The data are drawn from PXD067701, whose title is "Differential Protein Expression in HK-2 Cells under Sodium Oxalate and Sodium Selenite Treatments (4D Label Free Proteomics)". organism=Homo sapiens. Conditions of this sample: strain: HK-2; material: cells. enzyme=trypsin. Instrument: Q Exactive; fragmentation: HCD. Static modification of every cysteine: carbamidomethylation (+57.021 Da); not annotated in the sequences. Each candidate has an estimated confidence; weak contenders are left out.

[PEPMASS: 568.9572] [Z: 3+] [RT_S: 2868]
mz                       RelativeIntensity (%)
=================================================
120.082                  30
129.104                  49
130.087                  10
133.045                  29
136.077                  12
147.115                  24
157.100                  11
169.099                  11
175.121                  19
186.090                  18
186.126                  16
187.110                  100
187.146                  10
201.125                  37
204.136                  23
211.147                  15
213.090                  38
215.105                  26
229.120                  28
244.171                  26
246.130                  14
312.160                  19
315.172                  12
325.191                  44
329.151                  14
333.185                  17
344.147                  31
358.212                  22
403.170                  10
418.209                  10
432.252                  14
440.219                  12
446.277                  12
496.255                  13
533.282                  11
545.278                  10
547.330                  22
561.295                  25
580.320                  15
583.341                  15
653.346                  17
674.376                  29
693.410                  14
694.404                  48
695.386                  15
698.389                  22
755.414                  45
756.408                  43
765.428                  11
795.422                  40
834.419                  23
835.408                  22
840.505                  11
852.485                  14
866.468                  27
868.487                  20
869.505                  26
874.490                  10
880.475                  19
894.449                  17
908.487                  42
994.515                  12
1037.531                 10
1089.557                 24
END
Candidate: DVNAPDVQAPDWHLK (high)
PTMs: none
Elemental formula: C76H113N21O24
Monoisotopic mass: 1703.8267 Da
Precursor error: +13.5 ppm
Cleavages seen: 8 of 14
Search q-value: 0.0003
Protein match: Neuroblast differentiation-associated protein AHNAK (AHNAK, Q09666)
Protein positions: 2495-2509
Species: Homo sapiens
Measured neutral mass: 1703.850 Da
Specificity: one end was not made by the enzyme
Peaks accounted for: 129.104 y1-18, 130.087 y1-17, 147.115 y1, 187.110 a2, 215.105 b2, 329.151 b3, 583.341 y4, 653.346 y11(2+), 795.422 y6, 866.468 y7, 994.515 y8